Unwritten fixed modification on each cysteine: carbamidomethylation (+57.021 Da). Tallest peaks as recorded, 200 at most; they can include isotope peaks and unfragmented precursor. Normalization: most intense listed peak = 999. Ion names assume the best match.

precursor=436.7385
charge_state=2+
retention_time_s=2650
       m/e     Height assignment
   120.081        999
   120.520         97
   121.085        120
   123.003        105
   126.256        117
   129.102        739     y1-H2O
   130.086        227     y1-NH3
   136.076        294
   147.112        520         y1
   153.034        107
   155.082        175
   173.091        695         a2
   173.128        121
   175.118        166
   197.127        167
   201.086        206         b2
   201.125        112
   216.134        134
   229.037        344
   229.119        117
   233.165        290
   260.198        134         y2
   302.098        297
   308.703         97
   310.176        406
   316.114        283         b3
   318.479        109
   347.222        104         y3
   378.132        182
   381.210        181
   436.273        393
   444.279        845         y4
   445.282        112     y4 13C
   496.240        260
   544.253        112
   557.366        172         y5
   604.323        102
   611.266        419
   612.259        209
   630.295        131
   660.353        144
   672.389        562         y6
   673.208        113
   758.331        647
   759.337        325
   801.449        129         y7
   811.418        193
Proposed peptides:
1. AEDIPSLK (near certain, 99%)
Modified residues: none
Chemical formula: C38H65N9O14
Calculated mass: 871.4651 Da
Backbone bonds with an ion: 7 of 7
Source protein: Proline-rich protein 12 (PRR12, Q9ULL5)
Position in protein: 1584-1591
Taxon: Homo sapiens
Observed mass: 871.462 Da
Likely co-fragmented peptide: IFDDAYK/2 at m/z 436.21, with y2 (310.176); y3 (381.210); y4 (496.240); y5 (611.266); y6 (758.331)

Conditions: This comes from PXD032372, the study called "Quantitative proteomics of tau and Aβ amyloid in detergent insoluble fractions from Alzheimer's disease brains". The sample was prepared from Homo sapiens. Recorded for this sample: material: frontal cortex; clinical group: Alzheimer's disease. Proteolytic enzyme: trypsin. The instrument in this experiment was Orbitrap Eclipse; ions were fragmented by HCD.